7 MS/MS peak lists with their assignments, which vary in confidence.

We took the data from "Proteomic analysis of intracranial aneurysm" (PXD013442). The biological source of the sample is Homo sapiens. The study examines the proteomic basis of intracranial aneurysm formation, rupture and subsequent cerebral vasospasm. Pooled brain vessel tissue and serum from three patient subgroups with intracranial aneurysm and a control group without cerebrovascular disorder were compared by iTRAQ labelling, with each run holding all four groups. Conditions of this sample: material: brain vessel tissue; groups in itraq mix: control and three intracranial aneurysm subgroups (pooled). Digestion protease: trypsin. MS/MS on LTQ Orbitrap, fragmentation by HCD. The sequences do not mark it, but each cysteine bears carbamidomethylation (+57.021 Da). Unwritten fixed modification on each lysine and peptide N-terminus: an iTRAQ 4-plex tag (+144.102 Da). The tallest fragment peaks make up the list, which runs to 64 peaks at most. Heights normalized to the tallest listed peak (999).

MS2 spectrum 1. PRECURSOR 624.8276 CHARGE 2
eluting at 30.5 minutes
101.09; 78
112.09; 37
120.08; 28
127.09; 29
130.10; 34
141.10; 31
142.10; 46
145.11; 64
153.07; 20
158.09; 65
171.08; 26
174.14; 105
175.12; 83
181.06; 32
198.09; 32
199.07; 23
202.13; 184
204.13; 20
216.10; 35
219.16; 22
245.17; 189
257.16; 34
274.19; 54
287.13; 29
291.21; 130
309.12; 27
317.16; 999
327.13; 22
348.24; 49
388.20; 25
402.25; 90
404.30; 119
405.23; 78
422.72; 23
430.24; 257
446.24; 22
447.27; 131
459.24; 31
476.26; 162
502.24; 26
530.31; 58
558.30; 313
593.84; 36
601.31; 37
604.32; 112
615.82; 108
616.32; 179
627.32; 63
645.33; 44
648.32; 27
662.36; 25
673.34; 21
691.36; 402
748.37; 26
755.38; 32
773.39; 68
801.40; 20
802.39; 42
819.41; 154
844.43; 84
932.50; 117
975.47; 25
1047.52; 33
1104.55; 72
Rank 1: GDLQSQAMVR (almost certain, 99%)
Backbone bonds with an ion: 9 of 9 | Protein's organism: Homo sapiens | Order not fixed by the main ion series: none
Fragment annotation:
101.09; 78 [none]
112.09; 37 [R-NH3 immonium]
120.08; 28 [none]
127.09; 29 [none]
130.10; 34 [none]
141.10; 31 [none]
142.10; 46 [none]
145.11; 64 [whole tag]
153.07; 20 [none]
158.09; 65 [y1-NH3]
171.08; 26 [none]
174.14; 105 [a1]
175.12; 83 [y1]
181.06; 32 [none]
198.09; 32 [QS-H2O internal]
199.07; 23 [none]
202.13; 184 [b1]
204.13; 20 [none]
216.10; 35 [QS internal]
219.16; 22 [none]
245.17; 189 [none]
257.16; 34 [y2-NH3]
274.19; 54 [y2]
287.13; 29 [SQA internal]
291.21; 130 [none]
309.12; 27 [none]
317.16; 999 [b2]
327.13; 22 [none]
348.24; 49 [none]
388.20; 25 [y3-NH3]
402.25; 90 [a3]
404.30; 119 [none]
405.23; 78 [y3]
422.72; 23 [none]
430.24; 257 [b3]
446.24; 22 [none]
447.27; 131 [none]
459.24; 31 [y4-NH3]
476.26; 162 [y4]
502.24; 26 [none]
530.31; 58 [a4]
558.30; 313 [b4]
593.84; 36 [none]
601.31; 37 [none]
604.32; 112 [y5]
615.82; 108 [precursor-H2O(2+)]
616.32; 179 [precursor-NH3(2+)]
627.32; 63 [b5-H2O]
645.33; 44 [b5]
648.32; 27 [none]
662.36; 25 [none]
673.34; 21 [y6-H2O]
691.36; 402 [y6]
748.37; 26 [none]
755.38; 32 [b6-H2O]
773.39; 68 [b6]
801.40; 20 [y7-H2O]
802.39; 42 [y7-NH3]
819.41; 154 [y7]
844.43; 84 [b7]
932.50; 117 [y8]
975.47; 25 [b8]
1047.52; 33 [y9]
1104.55; 72 [none]

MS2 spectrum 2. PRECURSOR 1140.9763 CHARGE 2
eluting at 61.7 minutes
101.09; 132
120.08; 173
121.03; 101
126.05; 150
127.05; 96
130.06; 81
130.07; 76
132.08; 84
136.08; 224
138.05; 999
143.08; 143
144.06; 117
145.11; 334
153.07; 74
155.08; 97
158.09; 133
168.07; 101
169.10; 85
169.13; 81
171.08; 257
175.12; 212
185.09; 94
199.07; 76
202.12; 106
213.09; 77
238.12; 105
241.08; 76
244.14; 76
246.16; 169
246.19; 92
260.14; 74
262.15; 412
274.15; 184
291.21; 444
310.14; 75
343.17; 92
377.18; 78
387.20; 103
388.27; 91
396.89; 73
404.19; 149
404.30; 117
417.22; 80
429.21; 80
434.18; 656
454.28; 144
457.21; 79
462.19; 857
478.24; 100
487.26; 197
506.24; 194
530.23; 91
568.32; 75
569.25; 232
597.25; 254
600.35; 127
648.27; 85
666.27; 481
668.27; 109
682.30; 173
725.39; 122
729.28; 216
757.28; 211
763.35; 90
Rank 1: ECYCPPDFPSALYCDSR (highly likely, 90%)
Backbone bonds with an ion: 7 of 16 | Protein's organism: Homo sapiens | Order not fixed by the main ion series: P5-C14
Fragment annotation:
101.09; 132 [none]
120.08; 173 [F immonium]
121.03; 101 [none]
126.05; 150 [none]
127.05; 96 [none]
130.06; 81 [none]
130.07; 76 [none]
132.08; 84 [none]
136.08; 224 [Y immonium]
138.05; 999 [none]
143.08; 143 [none]
144.06; 117 [none]
145.11; 334 [whole tag]
153.07; 74 [none]
155.08; 97 [none]
158.09; 133 [y1-NH3]
168.07; 101 [none]
169.10; 85 [none]
169.13; 81 [none]
171.08; 257 [none]
175.12; 212 [y1]
185.09; 94 [none]
199.07; 76 [none]
202.12; 106 [none]
213.09; 77 [none]
238.12; 105 [none]
241.08; 76 [none]
244.14; 76 [y2-H2O]
246.16; 169 [a1]
246.19; 92 [none]
260.14; 74 [none]
262.15; 412 [y2]
274.15; 184 [b1]
291.21; 444 [none]
310.14; 75 [PPD internal]
343.17; 92 [none]
377.18; 78 [y3]
387.20; 103 [none]
388.27; 91 [none]
396.89; 73 [none]
404.19; 149 [none]
404.30; 117 [none]
417.22; 80 [none]
429.21; 80 [none]
434.18; 656 [b2]
454.28; 144 [none]
457.21; 79 [PPDF internal]
462.19; 857 [none]
478.24; 100 [none]
487.26; 197 [none]
506.24; 194 [none]
530.23; 91 [none]
568.32; 75 [none]
569.25; 232 [a3]
597.25; 254 [b3]
600.35; 127 [none]
648.27; 85 [none]
666.27; 481 [none]
668.27; 109 [none]
682.30; 173 [none]
725.39; 122 [none]
729.28; 216 [a4]
757.28; 211 [b4]
763.35; 90 [none]

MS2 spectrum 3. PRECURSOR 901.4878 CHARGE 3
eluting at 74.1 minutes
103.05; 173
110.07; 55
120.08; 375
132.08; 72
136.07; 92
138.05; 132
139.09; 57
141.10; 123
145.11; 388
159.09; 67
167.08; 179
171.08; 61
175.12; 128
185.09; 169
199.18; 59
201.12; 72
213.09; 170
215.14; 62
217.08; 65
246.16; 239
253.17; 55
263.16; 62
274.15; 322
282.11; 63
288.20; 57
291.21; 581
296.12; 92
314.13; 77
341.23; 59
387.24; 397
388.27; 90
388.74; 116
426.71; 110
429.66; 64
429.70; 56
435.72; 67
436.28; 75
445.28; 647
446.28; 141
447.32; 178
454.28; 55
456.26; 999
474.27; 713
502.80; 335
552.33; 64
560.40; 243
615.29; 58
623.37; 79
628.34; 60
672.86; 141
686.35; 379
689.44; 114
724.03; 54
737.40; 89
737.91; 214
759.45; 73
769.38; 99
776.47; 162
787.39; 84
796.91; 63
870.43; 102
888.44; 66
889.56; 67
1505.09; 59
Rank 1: EISPDTTLLDLQNNDISELRK (almost certain, 99%)
Backbone bonds with an ion: 13 of 20 | Protein's organism: Homo sapiens | Order not fixed by the main ion series: P4-D5, L8-N14
Fragment annotation:
103.05; 173 [none]
110.07; 55 [none]
120.08; 375 [none]
132.08; 72 [none]
136.07; 92 [none]
138.05; 132 [none]
139.09; 57 [none]
141.10; 123 [none]
145.11; 388 [whole tag]
159.09; 67 [none]
167.08; 179 [SP-H2O internal]
171.08; 61 [none]
175.12; 128 [none]
185.09; 169 [SP internal]
199.18; 59 [none]
201.12; 72 [IS internal]
213.09; 170 [PD internal]
215.14; 62 [TL internal]
217.08; 65 [DT internal]
246.16; 239 [a1]
253.17; 55 [none]
263.16; 62 [none]
274.15; 322 [b1]
282.11; 63 [none]
288.20; 57 [none]
291.21; 581 [y1]
296.12; 92 [PDT-H2O internal]
314.13; 77 [PDT internal]
341.23; 59 [none]
387.24; 397 [b2]
388.27; 90 [none]
388.74; 116 [y5(2+)]
426.71; 110 [none]
429.66; 64 [none]
429.70; 56 [none]
435.72; 67 [none]
436.28; 75 [y6-H2O(2+)]
445.28; 647 [y6(2+)]
446.28; 141 [none]
447.32; 178 [y2]
454.28; 55 [none]
456.26; 999 [b3-H2O]
474.27; 713 [b3]
502.80; 335 [y7(2+)]
552.33; 64 [none]
560.40; 243 [y3]
615.29; 58 [none]
623.37; 79 [none]
628.34; 60 [none]
672.86; 141 [none]
686.35; 379 [b5]
689.44; 114 [y4]
724.03; 54 [none]
737.40; 89 [none]
737.91; 214 [none]
759.45; 73 [y5-NH3]
769.38; 99 [b6-H2O]
776.47; 162 [y5]
787.39; 84 [b6]
796.91; 63 [none]
870.43; 102 [b7-H2O]
888.44; 66 [b7]
889.56; 67 [y6]
1505.09; 59 [none]

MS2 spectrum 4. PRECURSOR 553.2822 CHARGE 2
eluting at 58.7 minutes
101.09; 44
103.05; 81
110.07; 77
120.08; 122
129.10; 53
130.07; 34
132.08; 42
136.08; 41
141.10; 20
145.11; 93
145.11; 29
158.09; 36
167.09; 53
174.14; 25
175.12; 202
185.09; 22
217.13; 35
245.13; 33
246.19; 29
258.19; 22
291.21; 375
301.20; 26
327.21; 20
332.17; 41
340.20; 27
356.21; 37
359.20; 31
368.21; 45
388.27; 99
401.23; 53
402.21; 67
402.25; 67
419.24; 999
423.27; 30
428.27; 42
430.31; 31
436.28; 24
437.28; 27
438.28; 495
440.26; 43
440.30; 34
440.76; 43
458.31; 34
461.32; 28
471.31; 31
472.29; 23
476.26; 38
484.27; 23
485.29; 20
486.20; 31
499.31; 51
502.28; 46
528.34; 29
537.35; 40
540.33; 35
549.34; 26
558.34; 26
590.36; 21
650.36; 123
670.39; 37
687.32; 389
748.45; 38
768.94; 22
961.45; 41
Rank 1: GPSWDPFR (more likely than not, 75%)
Fragment annotation:
101.09; 44 [none]
103.05; 81 [none]
110.07; 77 [none]
120.08; 122 [F immonium]
129.10; 53 [none]
130.07; 34 [none]
132.08; 42 [none]
136.08; 41 [none]
141.10; 20 [none]
145.11; 93 [whole tag]
145.11; 29 [none]
158.09; 36 [y1-NH3]
167.09; 53 [none]
174.14; 25 [a1]
175.12; 202 [y1]
185.09; 22 [none]
217.13; 35 [none]
245.13; 33 [none]
246.19; 29 [none]
258.19; 22 [none]
291.21; 375 [none]
301.20; 26 [none]
327.21; 20 [none]
332.17; 41 [none]
340.20; 27 [none]
356.21; 37 [none]
359.20; 31 [none]
368.21; 45 [b3-H2O]
388.27; 99 [none]
401.23; 53 [y3-H2O]
402.21; 67 [y3-NH3]
402.25; 67 [none]
419.24; 999 [y3]
423.27; 30 [none]
428.27; 42 [none]
430.31; 31 [none]
436.28; 24 [none]
437.28; 27 [none]
438.28; 495 [none]
440.26; 43 [none]
440.30; 34 [none]
440.76; 43 [none]
458.31; 34 [none]
461.32; 28 [none]
471.31; 31 [none]
472.29; 23 [none]
476.26; 38 [none]
484.27; 23 [none]
485.29; 20 [none]
486.20; 31 [PSWD internal]
499.31; 51 [none]
502.28; 46 [none]
528.34; 29 [none]
537.35; 40 [none]
540.33; 35 [none]
549.34; 26 [none]
558.34; 26 [none]
590.36; 21 [none]
650.36; 123 [none]
670.39; 37 [none]
687.32; 389 [b5]
748.45; 38 [none]
768.94; 22 [none]
961.45; 41 [none]

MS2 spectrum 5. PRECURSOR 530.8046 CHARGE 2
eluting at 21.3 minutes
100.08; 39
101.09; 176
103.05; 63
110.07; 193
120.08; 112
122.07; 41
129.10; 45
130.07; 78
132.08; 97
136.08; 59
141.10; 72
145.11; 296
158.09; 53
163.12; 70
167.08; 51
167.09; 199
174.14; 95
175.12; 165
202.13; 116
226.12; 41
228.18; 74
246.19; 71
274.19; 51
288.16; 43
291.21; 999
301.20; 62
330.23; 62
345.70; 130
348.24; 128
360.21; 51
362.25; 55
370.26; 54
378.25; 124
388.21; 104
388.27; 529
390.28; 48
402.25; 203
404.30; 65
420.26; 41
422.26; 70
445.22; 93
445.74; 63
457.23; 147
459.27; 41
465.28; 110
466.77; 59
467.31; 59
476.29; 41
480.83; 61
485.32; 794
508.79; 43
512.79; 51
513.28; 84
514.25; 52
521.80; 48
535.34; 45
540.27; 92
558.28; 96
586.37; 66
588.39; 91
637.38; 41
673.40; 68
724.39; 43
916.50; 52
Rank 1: GWSTPPK (almost certain, 99%)
Backbone bonds with an ion: 6 of 6 | Order not fixed by the main ion series: none
Fragment annotation:
100.08; 39 [none]
101.09; 176 [none]
103.05; 63 [none]
110.07; 193 [none]
120.08; 112 [none]
122.07; 41 [none]
129.10; 45 [none]
130.07; 78 [none]
132.08; 97 [none]
136.08; 59 [none]
141.10; 72 [none]
145.11; 296 [whole tag]
158.09; 53 [none]
163.12; 70 [none]
167.08; 51 [none]
167.09; 199 [none]
174.14; 95 [a1]
175.12; 165 [none]
202.13; 116 [b1]
226.12; 41 [none]
228.18; 74 [none]
246.19; 71 [none]
274.19; 51 [y1-NH3]
288.16; 43 [none]
291.21; 999 [y1]
301.20; 62 [none]
330.23; 62 [none]
345.70; 130 [none]
348.24; 128 [none]
360.21; 51 [a2]
362.25; 55 [none]
370.26; 54 [y2-H2O]
378.25; 124 [none]
388.21; 104 [b2]
388.27; 529 [y2]
390.28; 48 [none]
402.25; 203 [none]
404.30; 65 [none]
420.26; 41 [none]
422.26; 70 [none]
445.22; 93 [none]
445.74; 63 [none]
457.23; 147 [b3-H2O]
459.27; 41 [none]
465.28; 110 [none]
466.77; 59 [none]
467.31; 59 [y3-H2O]
476.29; 41 [none]
480.83; 61 [none]
485.32; 794 [y3]
508.79; 43 [none]
512.79; 51 [none]
513.28; 84 [none]
514.25; 52 [none]
521.80; 48 [precursor-H2O(2+)]
535.34; 45 [none]
540.27; 92 [none]
558.28; 96 [b4-H2O]
586.37; 66 [y4]
588.39; 91 [none]
637.38; 41 [none]
673.40; 68 [y5]
724.39; 43 [none]
916.50; 52 [none]

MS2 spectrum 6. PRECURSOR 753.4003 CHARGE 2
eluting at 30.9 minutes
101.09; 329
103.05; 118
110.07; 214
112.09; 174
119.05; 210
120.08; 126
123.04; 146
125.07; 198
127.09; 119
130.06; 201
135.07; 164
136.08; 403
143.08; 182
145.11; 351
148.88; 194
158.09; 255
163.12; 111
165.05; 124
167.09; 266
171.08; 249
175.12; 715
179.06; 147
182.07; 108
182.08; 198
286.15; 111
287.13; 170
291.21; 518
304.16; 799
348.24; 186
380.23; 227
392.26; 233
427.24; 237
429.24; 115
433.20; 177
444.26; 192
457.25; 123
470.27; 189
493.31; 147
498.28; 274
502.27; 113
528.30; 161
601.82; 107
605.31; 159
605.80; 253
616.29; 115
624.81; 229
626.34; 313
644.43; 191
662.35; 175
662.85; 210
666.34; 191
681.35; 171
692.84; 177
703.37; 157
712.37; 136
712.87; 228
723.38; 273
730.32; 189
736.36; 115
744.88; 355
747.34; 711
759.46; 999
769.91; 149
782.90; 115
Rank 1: LNKDQWEER (almost certain, 99%)
Backbone bonds with an ion: 7 of 8 | Protein's organism: Homo sapiens | Order not fixed by the main ion series: N2-K3
Fragment annotation:
101.09; 329 [none]
103.05; 118 [none]
110.07; 214 [none]
112.09; 174 [R-NH3 immonium]
119.05; 210 [none]
120.08; 126 [none]
123.04; 146 [none]
125.07; 198 [none]
127.09; 119 [none]
130.06; 201 [none]
135.07; 164 [none]
136.08; 403 [none]
143.08; 182 [none]
145.11; 351 [whole tag]
148.88; 194 [none]
158.09; 255 [y1-NH3]
163.12; 111 [none]
165.05; 124 [none]
167.09; 266 [none]
171.08; 249 [none]
175.12; 715 [y1]
179.06; 147 [none]
182.07; 108 [none]
182.08; 198 [none]
286.15; 111 [y2-H2O]
287.13; 170 [y2-NH3]
291.21; 518 [none]
304.16; 799 [y2]
348.24; 186 [none]
380.23; 227 [b4(2+)]
392.26; 233 [none]
427.24; 237 [none]
429.24; 115 [none]
433.20; 177 [y3]
444.26; 192 [b5(2+)]
457.25; 123 [none]
470.27; 189 [none]
493.31; 147 [none]
498.28; 274 [none]
502.27; 113 [NKD internal]
528.30; 161 [none]
601.82; 107 [b7(2+)]
605.31; 159 [none]
605.80; 253 [none]
616.29; 115 [y8-NH3(2+)]
624.81; 229 [y8(2+)]
626.34; 313 [none]
644.43; 191 [b3]
662.35; 175 [none]
662.85; 210 [none]
666.34; 191 [b8(2+)]
681.35; 171 [none]
692.84; 177 [none]
703.37; 157 [none]
712.37; 136 [none]
712.87; 228 [none]
723.38; 273 [none]
730.32; 189 [y5-NH3]
736.36; 115 [none]
744.88; 355 [precursor-NH3(2+)]
747.34; 711 [y5]
759.46; 999 [b4]
769.91; 149 [none]
782.90; 115 [none]

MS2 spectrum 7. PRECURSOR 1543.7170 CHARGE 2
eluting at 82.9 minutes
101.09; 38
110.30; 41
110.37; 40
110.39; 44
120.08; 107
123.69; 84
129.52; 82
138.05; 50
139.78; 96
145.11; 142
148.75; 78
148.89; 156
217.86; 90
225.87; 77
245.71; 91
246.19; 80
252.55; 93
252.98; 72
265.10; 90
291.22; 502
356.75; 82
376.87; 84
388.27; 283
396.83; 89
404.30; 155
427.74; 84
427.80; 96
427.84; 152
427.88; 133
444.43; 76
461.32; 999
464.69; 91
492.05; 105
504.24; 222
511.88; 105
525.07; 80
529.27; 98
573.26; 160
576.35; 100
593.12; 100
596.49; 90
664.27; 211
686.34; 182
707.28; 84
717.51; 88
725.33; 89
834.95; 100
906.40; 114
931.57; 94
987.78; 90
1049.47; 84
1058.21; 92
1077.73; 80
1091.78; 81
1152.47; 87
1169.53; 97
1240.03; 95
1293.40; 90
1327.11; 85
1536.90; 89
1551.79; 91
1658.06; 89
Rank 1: NMNCIEMGGNPLENSGFEPGAFDGLK (highly likely, 90%)
Backbone bonds with an ion: 7 of 25 | Protein's organism: Homo sapiens | Order not fixed by the main ion series: N1-N3, I5-E6, M7-F22
Fragment annotation:
101.09; 38 [none]
110.30; 41 [none]
110.37; 40 [none]
110.39; 44 [none]
120.08; 107 [F immonium]
123.69; 84 [none]
129.52; 82 [none]
138.05; 50 [none]
139.78; 96 [none]
145.11; 142 [whole tag]
148.75; 78 [none]
148.89; 156 [none]
217.86; 90 [none]
225.87; 77 [none]
245.71; 91 [none]
246.19; 80 [none]
252.55; 93 [none]
252.98; 72 [none]
265.10; 90 [none]
291.22; 502 [y1]
356.75; 82 [none]
376.87; 84 [none]
388.27; 283 [none]
396.83; 89 [none]
404.30; 155 [y2]
427.74; 84 [none]
427.80; 96 [none]
427.84; 152 [none]
427.88; 133 [none]
444.43; 76 [none]
461.32; 999 [y3]
464.69; 91 [none]
492.05; 105 [none]
504.24; 222 [b3]
511.88; 105 [none]
525.07; 80 [none]
529.27; 98 [none]
573.26; 160 [none]
576.35; 100 [y4]
593.12; 100 [none]
596.49; 90 [none]
664.27; 211 [b4]
686.34; 182 [none]
707.28; 84 [none]
717.51; 88 [none]
725.33; 89 [none]
834.95; 100 [none]
906.40; 114 [b6]
931.57; 94 [none]
987.78; 90 [none]
1049.47; 84 [none]
1058.21; 92 [none]
1077.73; 80 [none]
1091.78; 81 [none]
1152.47; 87 [none]
1169.53; 97 [none]
1240.03; 95 [none]
1293.40; 90 [none]
1327.11; 85 [none]
1536.90; 89 [none]
1551.79; 91 [none]
1658.06; 89 [none]